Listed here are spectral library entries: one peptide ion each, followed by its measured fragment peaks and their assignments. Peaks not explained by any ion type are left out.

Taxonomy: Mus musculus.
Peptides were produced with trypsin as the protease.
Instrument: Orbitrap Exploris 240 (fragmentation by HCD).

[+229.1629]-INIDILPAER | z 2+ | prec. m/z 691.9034
112.0854:55 Imm-R-17
158.0898:40 y1-17
169.0946:101 internal PA
175.1161:521 y1
228.1311:52 internal NI
230.1663:660 tag ion
287.1298:38 y2-17
298.1349:99 internal PAE
315.2533:231 a1
343.1550:70 internal NID
343.2480:178 b1
358.1667:34 y3-17
455.2173:282 y4-17
456.2375:96 internal NIDI
457.2898:198 b2
472.2434:257 y4
542.3754:46 a3
568.2986:66 y5-17
570.3715:89 b3
585.3253:84 y5
683.3862:34 prec-17^2
685.3962:1000 b4
698.4063:631 y6
796.4058:42 y7-17
798.4784:423 b5
813.4294:172 y7
911.5580:271 b6
926.5139:72 y8
1023.5303:55 y9-17
1040.5549:358 y9
Confidence: 0.99

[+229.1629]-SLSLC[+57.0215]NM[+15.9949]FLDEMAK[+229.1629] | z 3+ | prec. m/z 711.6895
120.0790:594 Imm-F
133.0411:262 Imm-C(cam)
183.1100:42 internal LS-18
201.1202:29 internal LS
217.0785:29 internal DE-28
229.1147:78 internal LD
230.1664:389 tag ion
233.1611:81 internal FL-28
245.0730:98 internal DE
261.1556:30 internal FL
262.0815:121 internal NM[+15.9949]
267.1124:75 internal M[+15.9949]F-28
275.0766:182 internal C[+57.0215]N
295.1062:31 internal M[+15.9949]F
317.1971:95 b1
358.1551:41 internal LDE
376.1809:41 internal FLD
376.2699:660 y1
402.2851:51 a2
422.1095:59 internal C[+57.0215]NM[+15.9949]
430.2798:187 b2
447.3059:1000 y2
489.3163:51 a3
499.3001:201 b3-18
517.3104:742 b3
578.3445:657 y3
602.3983:154 a4
612.3826:183 b4-18
630.3925:919 b4
689.3737:178 y4-18
707.3840:504 y4
762.4255:199 a5
790.4199:664 b5
804.3990:76 y5-18
822.4089:916 y5
876.4668:114 a6
886.4493:36 b6-18
904.4607:836 b6
917.4840:34 y6-18
935.4907:306 y6
987.4963:165 b7-64
1051.4938:265 b7
1082.5574:117 y7
1134.5610:42 b8-64
1170.5654:37 a8
1198.5612:55 b8
Confidence: 0.99